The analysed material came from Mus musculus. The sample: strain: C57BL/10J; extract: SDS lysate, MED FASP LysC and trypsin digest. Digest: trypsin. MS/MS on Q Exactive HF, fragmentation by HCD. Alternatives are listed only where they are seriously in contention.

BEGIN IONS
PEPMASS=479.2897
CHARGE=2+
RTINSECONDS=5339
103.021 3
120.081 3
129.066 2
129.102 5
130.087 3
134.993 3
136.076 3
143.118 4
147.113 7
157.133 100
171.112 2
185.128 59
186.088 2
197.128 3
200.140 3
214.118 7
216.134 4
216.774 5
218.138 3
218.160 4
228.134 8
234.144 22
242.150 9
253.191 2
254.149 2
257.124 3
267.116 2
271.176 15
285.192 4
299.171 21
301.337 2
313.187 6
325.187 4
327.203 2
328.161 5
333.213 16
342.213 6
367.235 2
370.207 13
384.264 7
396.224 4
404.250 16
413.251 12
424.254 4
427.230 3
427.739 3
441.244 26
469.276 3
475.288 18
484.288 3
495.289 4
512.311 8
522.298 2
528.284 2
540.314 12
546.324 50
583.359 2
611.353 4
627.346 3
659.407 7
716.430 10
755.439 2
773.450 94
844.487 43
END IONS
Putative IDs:
#1 LAGGIAAAVSK | 0.99
Calculated mass: 956.5655 Da; Bonds covered: 10 of 10; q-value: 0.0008; Measured neutral mass: 956.565 Da; Peptide ends: one end was not made by the enzyme; Order taken from the database: none
Marked peaks:
ion	m/z
internal-AG	129.066
y1-H2O	129.102
y1-NH3	130.087
internal-GI-CO	143.118
y1	147.113
a2	157.133
internal-GI	171.112
b2	185.128
internal-AGG	186.088
internal-AAA	214.118
y2-H2O	216.134
internal-GGI	228.134
y2	234.144
b3	242.150
a4	271.176
b4	299.171
internal-GIAA	313.187
internal-IAAA	327.203
y3	333.213
y4	404.250
y5	475.288
y6	546.324
y7	659.407
y8	716.430
y9-H2O	755.439
y9	773.450
y10	844.487